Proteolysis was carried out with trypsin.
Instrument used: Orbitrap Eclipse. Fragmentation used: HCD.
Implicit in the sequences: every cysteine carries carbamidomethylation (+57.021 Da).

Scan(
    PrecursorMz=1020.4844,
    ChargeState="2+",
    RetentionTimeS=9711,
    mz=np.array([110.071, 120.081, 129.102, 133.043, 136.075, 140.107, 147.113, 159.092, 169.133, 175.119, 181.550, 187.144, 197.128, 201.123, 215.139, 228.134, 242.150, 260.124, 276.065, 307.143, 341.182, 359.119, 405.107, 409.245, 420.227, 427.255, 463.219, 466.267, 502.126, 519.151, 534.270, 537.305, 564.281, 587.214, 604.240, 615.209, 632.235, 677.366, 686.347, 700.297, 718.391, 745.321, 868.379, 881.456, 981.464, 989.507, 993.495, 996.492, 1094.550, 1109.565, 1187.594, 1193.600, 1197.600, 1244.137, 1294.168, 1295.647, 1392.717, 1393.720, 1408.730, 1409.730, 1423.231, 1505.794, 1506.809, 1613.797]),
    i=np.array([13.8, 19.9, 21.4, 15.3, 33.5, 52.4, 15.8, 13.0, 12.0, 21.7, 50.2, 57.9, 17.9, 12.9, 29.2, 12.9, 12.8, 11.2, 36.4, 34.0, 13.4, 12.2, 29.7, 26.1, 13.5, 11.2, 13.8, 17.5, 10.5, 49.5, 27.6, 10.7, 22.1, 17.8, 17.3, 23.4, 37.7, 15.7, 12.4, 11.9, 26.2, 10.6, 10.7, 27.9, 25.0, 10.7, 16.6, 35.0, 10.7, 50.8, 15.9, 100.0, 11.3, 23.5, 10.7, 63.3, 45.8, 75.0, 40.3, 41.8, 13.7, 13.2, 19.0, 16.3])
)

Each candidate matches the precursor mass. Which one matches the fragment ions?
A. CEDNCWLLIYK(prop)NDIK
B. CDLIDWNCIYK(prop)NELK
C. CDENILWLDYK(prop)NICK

C: CDENILWLDYK(prop)NICK. Count of matched b and y ions: 3 for A, 2 for B and 14 for C.

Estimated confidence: 90%
Annotation: 147.113 [y1+], 307.143 [y2+], 420.227 [y3+], 534.270 [y4+], 718.391 [y5+], 881.456 [y6+], 1109.565 [y8+], 1295.647 [y9+], 1408.730 [y10+], 276.065 [b2+], 405.107 [b3+], 519.151 [b4+], 632.235 [b5+], 745.321 [b6+], 129.102 [y1-H2O+], 502.126 [b4-NH3+], 615.209 [b5-NH3+], 133.043 [a1+], 604.240 [a5+], 359.119 [internal DEN], 463.219 [internal DYK(prop)], 136.075 [immonium Y], 159.092 [immonium W], 1409.730 [y10+ 13C]